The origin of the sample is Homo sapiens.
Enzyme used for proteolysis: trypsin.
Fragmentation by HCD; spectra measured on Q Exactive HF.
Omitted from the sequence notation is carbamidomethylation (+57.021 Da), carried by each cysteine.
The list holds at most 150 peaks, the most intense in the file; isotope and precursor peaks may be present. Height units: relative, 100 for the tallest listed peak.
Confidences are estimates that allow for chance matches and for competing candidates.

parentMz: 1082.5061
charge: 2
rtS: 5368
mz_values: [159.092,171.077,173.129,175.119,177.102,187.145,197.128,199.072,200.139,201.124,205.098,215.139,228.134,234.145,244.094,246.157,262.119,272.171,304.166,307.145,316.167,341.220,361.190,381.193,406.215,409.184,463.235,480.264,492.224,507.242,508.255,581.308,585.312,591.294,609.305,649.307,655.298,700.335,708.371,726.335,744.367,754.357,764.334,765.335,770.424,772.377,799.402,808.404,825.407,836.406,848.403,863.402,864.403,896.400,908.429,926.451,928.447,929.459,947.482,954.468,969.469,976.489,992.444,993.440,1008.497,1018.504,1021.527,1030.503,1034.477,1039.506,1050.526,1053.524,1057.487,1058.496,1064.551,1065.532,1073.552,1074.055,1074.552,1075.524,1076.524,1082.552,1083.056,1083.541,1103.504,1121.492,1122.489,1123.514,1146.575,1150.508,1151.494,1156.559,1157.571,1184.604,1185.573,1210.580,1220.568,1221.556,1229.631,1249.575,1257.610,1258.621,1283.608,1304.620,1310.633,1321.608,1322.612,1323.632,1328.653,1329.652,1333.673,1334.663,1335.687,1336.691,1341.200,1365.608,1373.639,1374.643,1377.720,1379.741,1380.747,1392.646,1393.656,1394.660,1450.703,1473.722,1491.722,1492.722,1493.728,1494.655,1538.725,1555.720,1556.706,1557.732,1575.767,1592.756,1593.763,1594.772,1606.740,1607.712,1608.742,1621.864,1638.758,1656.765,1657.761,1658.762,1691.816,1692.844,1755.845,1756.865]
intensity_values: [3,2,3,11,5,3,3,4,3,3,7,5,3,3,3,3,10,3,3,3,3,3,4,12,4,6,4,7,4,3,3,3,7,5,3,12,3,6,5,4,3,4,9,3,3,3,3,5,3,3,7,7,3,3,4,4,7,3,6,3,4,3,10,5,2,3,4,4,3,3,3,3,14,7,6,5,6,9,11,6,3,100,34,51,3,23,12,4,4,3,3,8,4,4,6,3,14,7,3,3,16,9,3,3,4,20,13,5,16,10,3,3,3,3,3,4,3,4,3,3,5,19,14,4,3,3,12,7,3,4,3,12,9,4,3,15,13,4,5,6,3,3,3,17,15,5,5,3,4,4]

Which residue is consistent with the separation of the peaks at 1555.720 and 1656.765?
The observed gap, 101.045, agrees with the residue mass of threonine (T), 101.048.

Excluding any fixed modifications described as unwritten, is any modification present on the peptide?
Yes. Present: oxidation on M17.

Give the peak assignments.
1121.492 → y10
1321.608 → y12
1392.646 → y13
1656.765 → y15
1257.610 → y12-CH4SO
1328.653 → y13-CH4SO
1592.756 → y15-CH4SO
1657.761 → y15 isotope
1057.487 → y10-CH4SO
1220.568 → y11
1393.656 → y13 isotope
1593.763 → y15-CH4SO isotope
1322.612 → y12 isotope
649.307 → y6
1122.489 → y10 isotope
1555.720 → y14
381.193 → a4
175.119 → y1
262.119 → b3
1329.652 → y13-CH4SO isotope
992.444 → y9
1258.621 → y12-CH4SO isotope
764.334 → y7
1156.559 → y11-CH4SO
1058.496 → y10-CH4SO isotope
928.447 → y9-CH4SO
585.312 → y6-CH4SO
480.264 → a5
863.402 → y8
205.098 → b2
409.184 → b4
700.335 → y7-CH4SO
1658.762 → y15 2nd isotope
177.102 → a2
591.294 → b6-H2O
993.440 → y9 isotope
1157.571 → y11-CH4SO isotope
754.357 → b7-H2O
1755.845 → y16
1374.643 → y13-H2O
1394.660 → y13 2nd isotope
926.451 → b9-H2O
1594.772 → y15-CH4SO 2nd isotope
929.459 → y9-CH4SO isotope
1638.758 → y15-H2O
825.407 → b8-H2O
772.377 → b7
508.255 → b5
609.305 → b6
864.403 → y8 isotope
581.308 → a6
765.335 → y7 isotope
304.166 → internal GFV
1283.608 → b12-H2O
246.157 → y2
507.242 → y4

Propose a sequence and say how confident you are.
GFGFVTYATVEEVDAAM(ox)NAR
Est. probability: 99%

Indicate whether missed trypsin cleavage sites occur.
No site was missed.

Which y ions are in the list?
y1, y2, y4, y6, y7, y8, y9, y10, y11, y12, y13, y14, y15 and y16.

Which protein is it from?
Heterogeneous nuclear ribonucleoprotein A1 (HNRNPA1, P09651), residues 56 to 75; number of other genes with the same peptide: 1.